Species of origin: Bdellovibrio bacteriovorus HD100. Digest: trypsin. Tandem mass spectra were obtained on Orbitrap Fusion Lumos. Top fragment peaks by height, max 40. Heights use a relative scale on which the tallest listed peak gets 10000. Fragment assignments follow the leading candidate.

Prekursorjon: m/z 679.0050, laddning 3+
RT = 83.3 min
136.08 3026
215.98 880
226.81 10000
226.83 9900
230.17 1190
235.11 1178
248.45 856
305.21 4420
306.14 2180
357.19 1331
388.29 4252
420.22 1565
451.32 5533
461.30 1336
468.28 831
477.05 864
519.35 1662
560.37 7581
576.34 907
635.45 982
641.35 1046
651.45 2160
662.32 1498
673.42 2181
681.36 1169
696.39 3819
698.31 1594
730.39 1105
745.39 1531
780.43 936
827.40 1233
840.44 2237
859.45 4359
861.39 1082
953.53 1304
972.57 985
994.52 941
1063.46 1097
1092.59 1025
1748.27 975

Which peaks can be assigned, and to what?
420.22 y(4) | 698.31 y(6) | 1063.46 y(9) | 468.28 b(1) | 696.39 b(3) | 859.45 b(4) | 136.08 Y immonium | 305.21 intact tag

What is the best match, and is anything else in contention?
[+304.2071]-YLDYITTYYDTSGR
Chance of being right: 99%

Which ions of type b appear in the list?
b1, b3 and b4.

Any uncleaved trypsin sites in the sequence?
None present.

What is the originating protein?
HD-GYP domain-containing protein (Bd1762, Q6MM79), residues 200 to 213.